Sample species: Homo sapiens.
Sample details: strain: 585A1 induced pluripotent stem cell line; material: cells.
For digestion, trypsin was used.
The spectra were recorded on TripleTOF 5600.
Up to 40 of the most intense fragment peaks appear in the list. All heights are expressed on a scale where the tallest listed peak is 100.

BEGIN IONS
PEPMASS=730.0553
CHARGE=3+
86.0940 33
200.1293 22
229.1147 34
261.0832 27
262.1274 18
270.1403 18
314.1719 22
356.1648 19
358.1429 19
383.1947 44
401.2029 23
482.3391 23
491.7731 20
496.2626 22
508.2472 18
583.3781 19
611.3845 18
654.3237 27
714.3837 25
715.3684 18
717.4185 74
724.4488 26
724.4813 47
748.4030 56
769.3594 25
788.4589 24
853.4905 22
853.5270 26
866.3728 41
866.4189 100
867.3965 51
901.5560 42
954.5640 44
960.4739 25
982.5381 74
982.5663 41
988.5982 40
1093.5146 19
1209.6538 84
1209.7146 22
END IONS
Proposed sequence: RLVIELEELNLPDSC(cam)FLK
Estimated confidence: very high, 99%
Other contenders: n/a
Modified residues: carbamidomethylation on C15; Explained intensity: 31%; Backbone bonds with an ion: 9 of 17; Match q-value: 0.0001; Order not shown by the fragments: R1-I4, N10-L11, S14-K18
Peak identities:
866.4189	y7
724.4813	b6
954.5640	a8
982.5663	b8
86.0940	immonium L/I
654.3237	y5
853.5270	b7
769.3594	y6
482.3391	b4
491.7731	b8(2+)
1093.5146	y9
611.3845	b5